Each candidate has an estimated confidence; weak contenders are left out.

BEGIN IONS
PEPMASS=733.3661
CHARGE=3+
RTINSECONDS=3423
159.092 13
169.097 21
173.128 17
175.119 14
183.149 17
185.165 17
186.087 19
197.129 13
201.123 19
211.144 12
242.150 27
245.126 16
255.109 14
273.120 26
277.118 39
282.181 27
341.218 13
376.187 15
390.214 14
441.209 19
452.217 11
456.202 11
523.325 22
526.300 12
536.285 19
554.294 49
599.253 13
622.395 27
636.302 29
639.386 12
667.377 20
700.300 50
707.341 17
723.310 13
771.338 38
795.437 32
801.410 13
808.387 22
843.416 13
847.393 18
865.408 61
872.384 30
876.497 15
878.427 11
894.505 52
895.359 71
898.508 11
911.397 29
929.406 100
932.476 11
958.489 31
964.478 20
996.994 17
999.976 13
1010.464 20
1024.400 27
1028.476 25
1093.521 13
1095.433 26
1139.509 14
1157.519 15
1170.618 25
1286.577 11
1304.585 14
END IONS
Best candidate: AGGSPAILQVFEVGTATM[Oxidation]M[Oxidation]SAK
ID confidence: 99%
Close rivals: none in contention
Mods: oxidation on M18 and oxidation on M19
Theoretical neutral mass: 2197.0759 Da
Explained intensity: 73%
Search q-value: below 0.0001
Protein match: sn-glycerol-3-phosphate-binding periplasmic protein UgpB (ugpB, Q0K995)
Precursor neutral mass: 2197.076 Da
Order taken from the database: A1-G3, P5-A6, M19-K22
Fragment ions: 452.217 [y4+], 599.253 [y5+], 700.300 [y6+], 771.338 [y7+], 872.384 [y8+], 929.406 [y9+], 1028.476 [y10+], 1157.519 [y11+], 1304.585 [y12+], 186.087 [b3+], 273.120 [b4+], 441.209 [b6+], 554.294 [b7+], 667.377 [b8+], 795.437 [b9+], 894.505 [b10+], 1170.618 [b12+], 201.123 [y2-NH3+], 636.302 [y6-CH4SO+], 707.341 [y7-CH4SO+], 808.387 [y8-CH4SO+], 865.408 [y9-CH4SO+], 911.397 [y9-H2O+], 456.202 [y9-H2O++], 964.478 [y10-CH4SO+], 1010.464 [y10-H2O+], 1093.521 [y11-CH4SO+], 1139.509 [y11-H2O+], 1286.577 [y12-H2O+], 255.109 [b4-H2O+], 536.285 [b7-H2O+], 876.497 [b10-H2O+], 245.126 [a4+], 526.300 [a7+], 639.386 [a8+], 169.097 [int(PA)], 242.150 [int(LQ)], 277.118 [int(FE)], 282.181 [int(PAI)], 341.218 [int(LQV)], 376.187 [int(VFE)], 523.325 [int(PAILQ)], 622.395 [int(PAILQV)]

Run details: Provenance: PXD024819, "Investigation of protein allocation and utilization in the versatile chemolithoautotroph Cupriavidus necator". Sample organism: Cupriavidus necator H16. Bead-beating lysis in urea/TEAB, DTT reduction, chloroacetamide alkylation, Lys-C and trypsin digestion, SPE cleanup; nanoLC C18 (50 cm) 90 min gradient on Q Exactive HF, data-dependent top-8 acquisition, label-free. Experimental condition: strain: H16 (DSM 428); genome: GCA_000009285.2; material: whole cells; setting: chemostat steady state; medium: minimal medium, ammonium limitation (fructose carbon source); dilution rate: 0.25 per hour. Proteolysis was carried out with trypsin. Instrument used: Q Exactive HF. Fragmentation used: HCD.